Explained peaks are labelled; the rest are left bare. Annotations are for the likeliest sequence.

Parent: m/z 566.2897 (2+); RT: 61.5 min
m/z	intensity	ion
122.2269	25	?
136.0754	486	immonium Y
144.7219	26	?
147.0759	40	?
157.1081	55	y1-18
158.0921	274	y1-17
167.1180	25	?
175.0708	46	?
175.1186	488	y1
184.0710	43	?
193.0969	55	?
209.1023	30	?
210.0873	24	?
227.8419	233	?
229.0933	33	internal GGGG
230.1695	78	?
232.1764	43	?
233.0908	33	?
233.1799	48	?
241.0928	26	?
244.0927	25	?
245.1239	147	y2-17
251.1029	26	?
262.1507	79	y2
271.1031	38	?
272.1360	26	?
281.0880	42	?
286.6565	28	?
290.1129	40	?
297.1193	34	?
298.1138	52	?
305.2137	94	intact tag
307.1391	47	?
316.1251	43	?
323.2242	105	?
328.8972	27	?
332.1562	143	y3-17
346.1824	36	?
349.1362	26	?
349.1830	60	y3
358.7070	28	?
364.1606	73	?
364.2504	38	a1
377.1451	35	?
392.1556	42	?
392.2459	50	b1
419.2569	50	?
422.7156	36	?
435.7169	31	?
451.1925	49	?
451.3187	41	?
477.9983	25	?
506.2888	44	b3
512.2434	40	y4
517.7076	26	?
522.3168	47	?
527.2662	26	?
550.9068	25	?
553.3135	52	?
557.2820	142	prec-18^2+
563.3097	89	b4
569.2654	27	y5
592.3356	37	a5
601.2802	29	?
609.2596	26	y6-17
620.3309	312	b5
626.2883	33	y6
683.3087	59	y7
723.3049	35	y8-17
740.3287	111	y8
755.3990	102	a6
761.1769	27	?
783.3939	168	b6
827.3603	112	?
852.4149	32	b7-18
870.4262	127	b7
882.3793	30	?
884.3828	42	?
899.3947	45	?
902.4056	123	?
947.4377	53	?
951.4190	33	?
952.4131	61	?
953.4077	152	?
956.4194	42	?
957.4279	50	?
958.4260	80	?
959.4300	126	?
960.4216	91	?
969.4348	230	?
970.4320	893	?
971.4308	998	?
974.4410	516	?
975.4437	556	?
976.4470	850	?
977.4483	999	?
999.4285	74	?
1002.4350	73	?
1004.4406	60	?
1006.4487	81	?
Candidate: (tmtpro)-SGGGGYSSR
Est. probability: 0.99
Molecular formula: C40[13C]7H75N13[15N]2O17
Calculated mass: 1130.5641 Da
Mass error: +0.7 ppm
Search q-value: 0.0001
From protein: Serine/arginine-rich splicing factor 6 (SRSF6, Q13247)
Neutral mass: 1130.565 Da
Order not fixed by the main ion series: none

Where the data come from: The sample was obtained from Homo sapiens. Conditions of this sample: method: TMTpro 18-plex, Orbitrap HCD MS2. The proteins underwent trypsin digestion. Method used for fragmentation: HCD.